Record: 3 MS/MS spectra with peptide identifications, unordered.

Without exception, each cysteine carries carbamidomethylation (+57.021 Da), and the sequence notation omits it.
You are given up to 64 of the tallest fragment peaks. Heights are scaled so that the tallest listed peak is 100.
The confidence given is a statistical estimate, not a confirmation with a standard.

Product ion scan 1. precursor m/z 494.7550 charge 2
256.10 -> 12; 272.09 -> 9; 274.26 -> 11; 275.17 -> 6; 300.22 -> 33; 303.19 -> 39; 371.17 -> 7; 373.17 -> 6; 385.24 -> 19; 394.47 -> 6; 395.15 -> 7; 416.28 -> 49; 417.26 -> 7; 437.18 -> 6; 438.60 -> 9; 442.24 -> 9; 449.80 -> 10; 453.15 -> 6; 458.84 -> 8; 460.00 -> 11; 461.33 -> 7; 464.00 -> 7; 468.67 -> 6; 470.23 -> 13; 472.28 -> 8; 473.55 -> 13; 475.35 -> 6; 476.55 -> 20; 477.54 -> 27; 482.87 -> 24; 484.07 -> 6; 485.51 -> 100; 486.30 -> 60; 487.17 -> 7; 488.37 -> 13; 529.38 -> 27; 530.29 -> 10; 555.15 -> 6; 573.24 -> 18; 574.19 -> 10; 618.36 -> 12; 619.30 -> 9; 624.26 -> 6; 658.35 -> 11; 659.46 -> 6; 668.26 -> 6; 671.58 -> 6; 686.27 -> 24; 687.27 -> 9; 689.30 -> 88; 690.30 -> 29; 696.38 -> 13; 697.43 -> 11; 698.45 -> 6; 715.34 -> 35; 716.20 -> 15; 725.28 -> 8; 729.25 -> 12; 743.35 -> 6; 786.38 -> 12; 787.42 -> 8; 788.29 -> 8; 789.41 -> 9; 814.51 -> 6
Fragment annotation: 303.19 is y_3, 416.28 is y_4, 529.38 is y_5, 658.35 is y_6, 715.34 is y_7, 786.38 is y_8, 437.18 is y_9²⁺, 460.00 is b_5, 573.24 is b_6, 686.27 is b_7, 743.35 is b_8, 256.10 is b_3-H2O, 555.15 is b_6-H2O, 668.26 is b_7-H2O, 725.28 is b_8-H2O, 485.51 is precursor-H2O²⁺, 417.26 is y_4 isotope, 530.29 is y_5 isotope, 687.27 is b_7 isotope, 716.20 is y_7 isotope, 787.42 is y_8 isotope
Peptide call: N[Deamidated]SAGEIIGAR
How sure: confident, 99%
Other contenders: none
Error: -3.1 ppm

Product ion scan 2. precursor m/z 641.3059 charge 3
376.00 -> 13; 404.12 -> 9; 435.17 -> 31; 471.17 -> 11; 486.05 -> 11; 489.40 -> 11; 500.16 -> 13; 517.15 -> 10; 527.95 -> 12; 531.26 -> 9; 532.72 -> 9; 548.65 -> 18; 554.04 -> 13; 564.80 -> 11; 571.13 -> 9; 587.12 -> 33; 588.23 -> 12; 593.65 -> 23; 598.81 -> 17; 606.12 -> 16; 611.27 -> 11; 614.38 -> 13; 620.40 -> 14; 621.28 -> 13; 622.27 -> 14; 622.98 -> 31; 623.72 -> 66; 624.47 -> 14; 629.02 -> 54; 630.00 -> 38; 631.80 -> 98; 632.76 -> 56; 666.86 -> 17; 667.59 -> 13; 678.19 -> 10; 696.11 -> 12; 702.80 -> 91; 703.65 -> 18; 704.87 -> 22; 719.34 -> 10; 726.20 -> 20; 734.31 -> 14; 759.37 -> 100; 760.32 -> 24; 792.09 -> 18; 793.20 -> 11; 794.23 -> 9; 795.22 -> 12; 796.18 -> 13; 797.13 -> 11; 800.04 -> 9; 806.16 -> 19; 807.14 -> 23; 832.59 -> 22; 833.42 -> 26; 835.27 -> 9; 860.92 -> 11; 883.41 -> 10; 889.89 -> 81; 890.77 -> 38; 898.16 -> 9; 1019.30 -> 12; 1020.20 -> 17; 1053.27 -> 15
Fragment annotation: 734.31 is y_6, 667.59 is y_11²⁺, 759.37 is y_13²⁺, 889.89 is y_15²⁺, 404.12 is b_4, 517.15 is b_5, 629.02 is b_12-H2O²⁺, 702.80 is y_12²⁺ or b_13²⁺
Peptide call: AANFIAYDSSFSEDQKK via the M+1 peak
How sure: fairly confident, 90%
Other contenders: none
From protein: peptidylprolyl isomerase (KP509_39G059500, A0A8T2Q1T4)
Residues: 432-448

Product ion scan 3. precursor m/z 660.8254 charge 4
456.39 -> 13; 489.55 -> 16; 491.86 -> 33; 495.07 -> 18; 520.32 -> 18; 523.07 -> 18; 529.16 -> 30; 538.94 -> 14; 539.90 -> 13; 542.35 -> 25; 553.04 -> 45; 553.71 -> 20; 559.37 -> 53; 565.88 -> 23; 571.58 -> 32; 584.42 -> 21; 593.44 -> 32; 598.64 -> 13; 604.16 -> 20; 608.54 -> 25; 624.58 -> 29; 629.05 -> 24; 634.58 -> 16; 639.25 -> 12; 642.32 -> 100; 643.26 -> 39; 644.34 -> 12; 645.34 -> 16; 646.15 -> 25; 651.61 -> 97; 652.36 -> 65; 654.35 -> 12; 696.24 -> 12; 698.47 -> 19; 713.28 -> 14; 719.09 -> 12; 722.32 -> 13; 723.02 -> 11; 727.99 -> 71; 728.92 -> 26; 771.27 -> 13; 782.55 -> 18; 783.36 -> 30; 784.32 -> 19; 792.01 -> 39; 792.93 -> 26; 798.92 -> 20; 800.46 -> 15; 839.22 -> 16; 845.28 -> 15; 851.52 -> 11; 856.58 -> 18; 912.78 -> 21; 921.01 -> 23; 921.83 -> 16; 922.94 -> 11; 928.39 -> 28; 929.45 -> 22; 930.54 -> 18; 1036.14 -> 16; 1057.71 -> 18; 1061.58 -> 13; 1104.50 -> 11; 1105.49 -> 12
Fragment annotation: 604.16 is y_6, 845.28 is y_8, 491.86 is y_9²⁺, 727.99 is y_13²⁺, 792.01 is y_14²⁺, 856.58 is y_15²⁺, 571.58 is y_15³⁺, 921.01 is y_16²⁺, 1036.14 is y_18²⁺, 928.39 is b_8, 593.44 is b_10²⁺, 722.32 is b_12²⁺, 652.36 is b_6-H2O
Peptide call: KPLTETEEEQEEITHQIDEGGVK via the M+1 peak
How sure: confident, 99%
Other contenders: none
From protein: Uncharacterized protein (KP509_07G019100, A0A8T2UCG8)
Residues: 1258-1280

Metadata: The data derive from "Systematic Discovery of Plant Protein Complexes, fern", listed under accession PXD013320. The material is from Ceratopteris richardii. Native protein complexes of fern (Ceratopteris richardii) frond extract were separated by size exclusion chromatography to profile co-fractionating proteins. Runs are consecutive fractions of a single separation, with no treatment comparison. The sample was digested using trypsin. Instrument used: Orbitrap Fusion. MS2 resolution: low (0.5 m/z tolerance).